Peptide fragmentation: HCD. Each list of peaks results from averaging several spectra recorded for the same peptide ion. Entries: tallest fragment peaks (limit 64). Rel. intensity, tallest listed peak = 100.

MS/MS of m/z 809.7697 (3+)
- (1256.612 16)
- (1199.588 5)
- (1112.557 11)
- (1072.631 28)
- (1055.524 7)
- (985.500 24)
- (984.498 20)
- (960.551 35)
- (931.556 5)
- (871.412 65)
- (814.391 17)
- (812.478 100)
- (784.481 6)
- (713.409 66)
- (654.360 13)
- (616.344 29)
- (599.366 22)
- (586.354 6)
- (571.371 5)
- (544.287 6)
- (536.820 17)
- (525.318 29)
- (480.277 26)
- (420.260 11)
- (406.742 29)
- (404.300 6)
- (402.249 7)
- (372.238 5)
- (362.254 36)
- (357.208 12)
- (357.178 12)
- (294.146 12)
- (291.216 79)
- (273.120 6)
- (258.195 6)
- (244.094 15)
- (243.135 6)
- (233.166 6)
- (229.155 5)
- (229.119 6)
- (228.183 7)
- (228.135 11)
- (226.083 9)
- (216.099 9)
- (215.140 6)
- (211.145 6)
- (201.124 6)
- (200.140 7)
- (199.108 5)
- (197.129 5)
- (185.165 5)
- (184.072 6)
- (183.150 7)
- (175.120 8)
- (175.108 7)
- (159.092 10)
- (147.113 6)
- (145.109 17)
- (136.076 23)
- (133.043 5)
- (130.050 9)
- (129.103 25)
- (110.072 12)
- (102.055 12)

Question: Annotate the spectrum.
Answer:
102.06	imm E
133.04	imm C(cam)
136.08	imm Y
145.11	cleaved tag
200.14	internal-NL-CO
216.10	internal-SGA
228.14	internal-NL
258.20	b1
273.12	internal-GSGA
291.22	y1
362.25	y2
372.24	b2
525.32	y3
571.37	a4
599.37	b4
654.36	y4
713.41	b5
784.48	a6
812.48	b6
814.39	y5
871.41	y6
984.50	y7
985.50	y7 M+1
1072.63	b8
1112.56	y9
1199.59	y10
1256.61	y11

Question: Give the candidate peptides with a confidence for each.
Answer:
  (itraq4)-LNNLNVFLVGSGALGC(cam)EYAK(itraq4) (confidence 99%)

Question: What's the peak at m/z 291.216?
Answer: Assignment for m/z 291.216: y1, i.e. the last residue (K), charge 1+.

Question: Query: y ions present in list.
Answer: y1, y2, y3, y4, y5, y6, y7, y9, y10 and y11.